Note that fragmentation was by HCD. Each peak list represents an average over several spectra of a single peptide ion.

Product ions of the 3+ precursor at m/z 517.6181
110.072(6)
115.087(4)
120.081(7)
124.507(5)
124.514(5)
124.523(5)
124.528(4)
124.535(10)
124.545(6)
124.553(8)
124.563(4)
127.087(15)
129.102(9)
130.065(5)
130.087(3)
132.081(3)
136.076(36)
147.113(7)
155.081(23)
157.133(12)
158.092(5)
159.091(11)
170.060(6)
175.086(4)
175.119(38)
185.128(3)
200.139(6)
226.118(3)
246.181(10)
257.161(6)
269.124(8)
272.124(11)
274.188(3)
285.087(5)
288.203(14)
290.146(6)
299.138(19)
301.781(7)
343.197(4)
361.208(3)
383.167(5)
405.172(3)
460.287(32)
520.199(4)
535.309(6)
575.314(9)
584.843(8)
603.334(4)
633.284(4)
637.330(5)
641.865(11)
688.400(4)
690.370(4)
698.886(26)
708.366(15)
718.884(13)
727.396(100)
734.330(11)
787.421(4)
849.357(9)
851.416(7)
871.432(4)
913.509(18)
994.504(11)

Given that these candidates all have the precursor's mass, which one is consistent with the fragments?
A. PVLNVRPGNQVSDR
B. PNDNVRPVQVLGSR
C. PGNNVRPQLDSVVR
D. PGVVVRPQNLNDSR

C, namely PGNNVRPQLDSVVR. Matched b and y ions: 3 for A, 2 for B, 14 for C and 4 for D.

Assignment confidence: 0.99
Peak assignments: 175.119 [y1+], 274.188 [y2+], 460.287 [y4+], 575.314 [y5+], 688.400 [y6+], 913.509 [y8+], 535.309 [y9++], 584.843 [y10++], 641.865 [y11++], 698.886 [y12++], 727.396 [y13++], 155.081 [b2+], 269.124 [b3+], 383.167 [b4+], 158.092 [y1-NH3+], 257.161 [y2-NH3+], 690.370 [y12-NH3++], 718.884 [y13-NH3++], 127.087 [a2+], 226.118 [PQ internal]